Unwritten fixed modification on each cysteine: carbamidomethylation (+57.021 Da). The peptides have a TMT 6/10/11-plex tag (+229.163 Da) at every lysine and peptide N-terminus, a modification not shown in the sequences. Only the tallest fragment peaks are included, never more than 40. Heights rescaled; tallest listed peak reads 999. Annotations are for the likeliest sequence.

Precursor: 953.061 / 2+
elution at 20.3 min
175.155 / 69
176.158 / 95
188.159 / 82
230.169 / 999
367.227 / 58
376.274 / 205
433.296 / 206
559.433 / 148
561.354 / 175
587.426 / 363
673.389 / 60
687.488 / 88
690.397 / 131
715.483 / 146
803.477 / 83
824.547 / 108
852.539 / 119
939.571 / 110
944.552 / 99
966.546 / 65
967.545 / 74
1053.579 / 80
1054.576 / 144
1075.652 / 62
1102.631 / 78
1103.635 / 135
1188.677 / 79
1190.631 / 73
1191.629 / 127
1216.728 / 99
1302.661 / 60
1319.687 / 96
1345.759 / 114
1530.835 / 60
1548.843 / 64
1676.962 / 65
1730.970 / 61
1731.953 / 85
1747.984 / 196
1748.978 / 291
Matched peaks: 376.274 [y(1) +K]; 433.296 [y(2) +G]; 561.354 [y(3) +Q]; 690.397 [y(4) +E]; 803.477 [y(5) +I]; 966.546 [y(6) +Y]; 1053.579 [y(7) +S]; 1190.631 [y(8) +H]; 587.426 [b(1) +K]; 715.483 [b(2) +Q]; 852.539 [b(3) +H]; 939.571 [b(4) +S]; 1102.631 [b(5) +Y]; 559.433 [a(1)]; 687.488 [a(2)]; 824.547 [a(3)]; 944.552 [precursor-NH3(2+)]; 230.169 [intact tag]; 967.545 [y(6)+i]
Matches: {"KQHSYIEQGK": "confident"}
PTMs: only the fixed ones; Bond coverage: 9 of 9; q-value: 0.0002; Measured neutral mass: 1904.107 Da; Residues whose order the peaks leave open: none

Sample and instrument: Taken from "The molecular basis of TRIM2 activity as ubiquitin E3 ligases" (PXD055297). Species in the dataset: Homo sapiens and Mus musculus. The study identifies ubiquitination substrates of the E3 ligase TRIM2 with ubiquitin-specific proximity labelling and TMT proteomics in transfected HEK293-T cells, maps TMEM106B ubiquitination sites and interactors, and profiles the full proteome of wild type versus TRIM2/TRIM3 double knockout mouse stem cell-derived neurons. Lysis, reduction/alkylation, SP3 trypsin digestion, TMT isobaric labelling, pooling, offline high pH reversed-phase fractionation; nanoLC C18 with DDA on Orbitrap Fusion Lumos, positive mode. The sample: method: TMT isobaric labelling, high pH reversed-phase fractionation, nanoLC-MS/MS DDA; fraction: fraction 3. Cleaved with trypsin. Ion dissociation was performed by HCD.